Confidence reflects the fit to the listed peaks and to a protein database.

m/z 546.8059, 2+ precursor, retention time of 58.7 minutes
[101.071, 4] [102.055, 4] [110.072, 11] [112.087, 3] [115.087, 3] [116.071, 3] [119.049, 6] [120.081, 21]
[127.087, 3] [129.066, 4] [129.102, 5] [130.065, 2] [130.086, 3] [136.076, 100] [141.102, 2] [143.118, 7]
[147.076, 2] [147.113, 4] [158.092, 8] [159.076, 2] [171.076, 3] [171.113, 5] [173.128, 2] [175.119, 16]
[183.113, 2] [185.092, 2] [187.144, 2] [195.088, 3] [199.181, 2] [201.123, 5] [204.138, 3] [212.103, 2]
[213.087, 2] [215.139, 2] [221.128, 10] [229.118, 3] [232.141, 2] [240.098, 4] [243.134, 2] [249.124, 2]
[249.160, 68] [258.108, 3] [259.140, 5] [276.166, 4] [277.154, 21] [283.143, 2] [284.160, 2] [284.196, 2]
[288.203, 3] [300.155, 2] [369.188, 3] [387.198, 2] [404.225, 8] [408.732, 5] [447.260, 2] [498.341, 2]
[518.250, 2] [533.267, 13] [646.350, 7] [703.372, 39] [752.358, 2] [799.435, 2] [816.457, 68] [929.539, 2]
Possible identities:
#1 YILGIEQTR [confident, 99%]
Modified residues: none
Precursor mass error: -0.2 ppm
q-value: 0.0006
Source protein: Mitochondrial 2-oxoglutarate/malate carrier protein (bma-misc-1, A0A0H5SJP7)
Observed mass: 1091.597 Da
Order taken from the database: none
Ion assignments: 101.071 (imm(Q)), 102.055 (imm(E)), 112.087 (imm(R-17)), 136.076 (imm(Y)), 143.118 (internal-LG-28), 158.092 (y1-17), 171.113 (internal-LG), 175.119 (y1), 215.139 (internal-IE-28), 240.098 (internal-EQ-18), 243.134 (internal-IE), 249.160 (a2), 258.108 (internal-EQ), 276.166 (y2), 277.154 (b2), 284.196 (internal-ILG), 300.155 (internal-GIE), 387.198 (y3-17), 404.225 (y3), 408.732 (y7(2+)), 447.260 (b4), 533.267 (y4), 646.350 (y5), 703.372 (y6), 799.435 (b7-18), 816.457 (y7), 929.539 (y8)

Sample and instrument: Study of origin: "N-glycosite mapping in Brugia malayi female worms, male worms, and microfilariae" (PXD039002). The sample is from Brugia malayi. Experimental condition: material: microfilariae; time: microfilariae; treatment: PNGase F deglycosylation in 18O water; extract: total tryptic peptides (no enrichment). Digestion protease: trypsin. Precursors were fragmented using HCD; instrument: Q Exactive.